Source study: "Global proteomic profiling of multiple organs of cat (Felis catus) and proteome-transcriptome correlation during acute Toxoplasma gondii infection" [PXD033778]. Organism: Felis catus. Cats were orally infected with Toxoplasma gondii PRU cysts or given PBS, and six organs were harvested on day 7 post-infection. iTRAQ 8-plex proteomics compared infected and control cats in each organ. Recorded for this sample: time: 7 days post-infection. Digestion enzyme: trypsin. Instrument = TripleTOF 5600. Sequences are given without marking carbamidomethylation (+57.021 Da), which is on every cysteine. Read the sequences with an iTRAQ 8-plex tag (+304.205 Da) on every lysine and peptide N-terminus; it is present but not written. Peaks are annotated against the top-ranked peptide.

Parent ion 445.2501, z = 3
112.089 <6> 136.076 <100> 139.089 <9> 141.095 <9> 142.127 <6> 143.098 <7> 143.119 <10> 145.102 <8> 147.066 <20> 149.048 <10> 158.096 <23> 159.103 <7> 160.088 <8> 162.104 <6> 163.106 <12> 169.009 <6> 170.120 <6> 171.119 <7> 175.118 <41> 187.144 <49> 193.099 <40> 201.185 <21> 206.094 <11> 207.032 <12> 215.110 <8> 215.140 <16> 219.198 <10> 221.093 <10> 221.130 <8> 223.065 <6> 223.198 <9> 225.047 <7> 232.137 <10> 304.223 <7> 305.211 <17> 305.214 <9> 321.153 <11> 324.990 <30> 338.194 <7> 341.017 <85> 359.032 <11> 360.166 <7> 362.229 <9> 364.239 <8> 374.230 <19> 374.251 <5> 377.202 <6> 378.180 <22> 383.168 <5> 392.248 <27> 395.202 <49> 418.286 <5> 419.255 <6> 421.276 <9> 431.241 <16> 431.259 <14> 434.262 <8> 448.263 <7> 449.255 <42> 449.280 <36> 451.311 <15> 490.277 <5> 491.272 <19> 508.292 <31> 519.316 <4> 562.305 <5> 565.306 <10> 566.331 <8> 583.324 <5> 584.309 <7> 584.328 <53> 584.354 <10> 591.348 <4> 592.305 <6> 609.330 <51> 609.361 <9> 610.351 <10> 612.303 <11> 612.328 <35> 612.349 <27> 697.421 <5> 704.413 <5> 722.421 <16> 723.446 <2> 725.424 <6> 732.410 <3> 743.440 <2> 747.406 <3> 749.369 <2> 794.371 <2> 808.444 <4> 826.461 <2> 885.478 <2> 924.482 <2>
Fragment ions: y1 at 175.118; y3 at 395.202; y4 at 508.292; y5 at 609.330; y6 at 722.421; y7 at 885.478; b1 at 392.248; b3 at 612.328; b4 at 725.424; b5 at 826.461; y2-NH3 at 321.153; y3-NH3 at 378.180; y4-H2O at 490.277; y5-NH3 at 592.305; y6-H2O at 704.413; y8-H2O at 924.482; b2-H2O at 431.259; b5-H2O at 808.444; a2 at 421.276; a3 at 584.328; a4 at 697.421; imm. Y at 136.076; cleaved tag at 305.211
Plausible peptides:
1. SGYITIGYR (firm)
PTMs: only the fixed ones | Formula: C54[13C]7H96N15[15N]O17 | Theoretical neutral mass: 1332.7345 Da | Cleavages seen: 7 of 8 | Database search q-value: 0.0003 | Source protein: BTB domain-containing protein (KCTD12, A0ABI7WJX0) | Taxon: Felis catus | Measured neutral mass: 1332.728 Da | Stretches of unproven order: G7-Y8